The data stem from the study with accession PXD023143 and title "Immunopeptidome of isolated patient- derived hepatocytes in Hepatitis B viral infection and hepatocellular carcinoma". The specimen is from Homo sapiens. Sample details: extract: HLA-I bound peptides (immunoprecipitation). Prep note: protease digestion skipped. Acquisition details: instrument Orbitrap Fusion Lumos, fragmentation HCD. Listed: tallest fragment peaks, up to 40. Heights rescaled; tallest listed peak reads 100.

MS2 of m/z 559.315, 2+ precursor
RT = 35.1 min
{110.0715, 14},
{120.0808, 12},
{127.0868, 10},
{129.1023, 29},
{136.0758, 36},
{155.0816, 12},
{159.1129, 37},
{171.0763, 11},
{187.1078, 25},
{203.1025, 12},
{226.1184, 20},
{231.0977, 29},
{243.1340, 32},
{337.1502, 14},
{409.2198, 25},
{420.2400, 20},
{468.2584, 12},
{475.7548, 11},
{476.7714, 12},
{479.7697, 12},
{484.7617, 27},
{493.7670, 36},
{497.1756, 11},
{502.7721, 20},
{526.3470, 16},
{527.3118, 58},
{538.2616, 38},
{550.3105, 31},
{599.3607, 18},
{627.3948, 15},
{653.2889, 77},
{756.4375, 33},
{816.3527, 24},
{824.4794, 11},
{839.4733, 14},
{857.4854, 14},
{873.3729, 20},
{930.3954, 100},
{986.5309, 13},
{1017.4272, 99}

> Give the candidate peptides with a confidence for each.
RQKLTETEL
Estimated confidence: 99%

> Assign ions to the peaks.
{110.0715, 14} [unassigned],
{120.0808, 12} [unassigned],
{127.0868, 10} [unassigned],
{129.1023, 29} [unassigned],
{136.0758, 36} [unassigned],
{155.0816, 12} [unassigned],
{159.1129, 37} [unassigned],
{171.0763, 11} [unassigned],
{187.1078, 25} [unassigned],
{203.1025, 12} [unassigned],
{226.1184, 20} [unassigned],
{231.0977, 29} [unassigned],
{243.1340, 32} [y2-H2O+],
{337.1502, 14} [unassigned],
{409.2198, 25} [unassigned],
{420.2400, 20} [b7-H2O++],
{468.2584, 12} [unassigned],
{475.7548, 11} [unassigned],
{476.7714, 12} [unassigned],
{479.7697, 12} [unassigned],
{484.7617, 27} [b8-H2O++],
{493.7670, 36} [b8++],
{497.1756, 11} [unassigned],
{502.7721, 20} [unassigned],
{526.3470, 16} [b4+],
{527.3118, 58} [unassigned],
{538.2616, 38} [unassigned],
{550.3105, 31} [parent-H2O++],
{599.3607, 18} [unassigned],
{627.3948, 15} [b5+],
{653.2889, 77} [unassigned],
{756.4375, 33} [b6+],
{816.3527, 24} [unassigned],
{824.4794, 11} [unassigned],
{839.4733, 14} [b7-H2O+],
{857.4854, 14} [b7+],
{873.3729, 20} [unassigned],
{930.3954, 100} [unassigned],
{986.5309, 13} [b8+],
{1017.4272, 99} [unassigned]